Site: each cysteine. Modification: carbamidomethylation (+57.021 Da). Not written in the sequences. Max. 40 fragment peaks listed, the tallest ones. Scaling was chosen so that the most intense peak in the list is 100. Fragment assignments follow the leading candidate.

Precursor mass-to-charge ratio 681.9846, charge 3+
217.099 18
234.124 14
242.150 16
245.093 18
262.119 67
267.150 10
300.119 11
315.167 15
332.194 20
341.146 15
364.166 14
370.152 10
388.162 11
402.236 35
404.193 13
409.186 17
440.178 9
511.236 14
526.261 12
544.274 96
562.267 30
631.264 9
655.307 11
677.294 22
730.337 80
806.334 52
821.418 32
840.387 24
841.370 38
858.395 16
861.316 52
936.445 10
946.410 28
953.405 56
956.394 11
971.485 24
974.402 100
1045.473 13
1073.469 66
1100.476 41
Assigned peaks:
mz,ion
332.19,y3
544.27,y5
730.34,y7
858.40,y8
971.49,y9
388.16,b3
631.26,b5
861.32,b7
974.40,b8
1073.47,b9
315.17,y3-NH3
526.26,y5-H2O
655.31,y6-H2O
840.39,y8-H2O
841.37,y8-NH3
370.15,b3-H2O
956.39,b8-H2O
946.41,a8
1045.47,a9
242.15,internal-LQ
341.15,internal-PDQ
Plausible peptides:
  SYHGWDDLVLQGEPDQGK	0.99
Formula: C90H130N24O31
Monoisotopic mass: 2042.9334 Da
Matched intensity: 58%
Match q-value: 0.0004
Protein: Rieske domain-containing protein (SMACR_09295, A0A8S9A1D5)
Protein positions: 527-544
Species: Sordaria macrospora
Precursor neutral mass: 2042.932 Da
Cleavage: one end was not made by the enzyme
Residues the ladder does not order: S1-H3, G4-W5, G12-E13, P14-D15, Q16-K18

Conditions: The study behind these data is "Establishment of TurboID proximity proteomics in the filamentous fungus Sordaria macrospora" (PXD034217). Biological source: Sordaria macrospora. Sample details: material: mycelium; medium: Sordaria Westergaard's medium with 50 nM biotin and 40 mg/L arginine; time: 4 days growth; treatment: biotin boost 10 µM, 30 min; extract: biotin affinity purification (Strep-Tactin). The proteins had been digested by trypsin. Acquired on Q Exactive HF. Multiply charged fragments may be listed at their singly charged m/z, since the data were charge-deconvoluted.